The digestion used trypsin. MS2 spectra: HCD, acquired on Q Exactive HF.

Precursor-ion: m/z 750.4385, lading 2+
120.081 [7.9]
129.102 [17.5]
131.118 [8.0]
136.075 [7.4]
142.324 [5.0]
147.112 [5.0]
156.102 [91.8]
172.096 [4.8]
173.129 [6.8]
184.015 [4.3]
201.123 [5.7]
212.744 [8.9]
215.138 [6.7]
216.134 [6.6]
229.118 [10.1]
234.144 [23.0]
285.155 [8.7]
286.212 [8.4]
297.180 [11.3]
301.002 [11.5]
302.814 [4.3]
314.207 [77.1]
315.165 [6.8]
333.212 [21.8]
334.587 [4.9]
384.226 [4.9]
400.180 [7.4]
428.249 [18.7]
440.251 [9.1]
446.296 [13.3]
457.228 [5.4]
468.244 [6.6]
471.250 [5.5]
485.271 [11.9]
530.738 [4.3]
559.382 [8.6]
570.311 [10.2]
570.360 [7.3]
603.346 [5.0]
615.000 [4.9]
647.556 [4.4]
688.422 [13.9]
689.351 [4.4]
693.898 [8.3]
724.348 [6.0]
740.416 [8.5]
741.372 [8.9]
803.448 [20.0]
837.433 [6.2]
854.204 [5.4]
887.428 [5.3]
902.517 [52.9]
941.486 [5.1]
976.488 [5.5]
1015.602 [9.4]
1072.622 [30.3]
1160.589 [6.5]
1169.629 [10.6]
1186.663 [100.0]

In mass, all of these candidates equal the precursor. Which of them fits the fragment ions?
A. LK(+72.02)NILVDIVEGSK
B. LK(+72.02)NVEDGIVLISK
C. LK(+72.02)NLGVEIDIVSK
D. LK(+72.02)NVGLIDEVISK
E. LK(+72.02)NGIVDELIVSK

LK(+72.02)NGIVDELIVSK, choice E. Matched fragment ions of the b and y series: 7 for A, 10 for B, 11 for C, 9 for D and 17 for E.

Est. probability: 90%
Explained peaks:
ion	m/z
y1-18	129.102
y1	147.112
y2-18	216.134
y2	234.144
NGI internal	285.155
a2	286.212
b2-17	297.180
b2	314.207
K(+72.02)N internal	315.165
y3	333.212
NGIV internal	384.226
b3	428.249
y4	446.296
IVDE internal	457.228
b4-17	468.244
b8(2+)	471.250
b4	485.271
y5	559.382
y6	688.422
y12(2+)	693.898
y7	803.448
y8	902.517
b8	941.486
y9	1015.602
y10	1072.622
y11-17	1169.629
y11	1186.663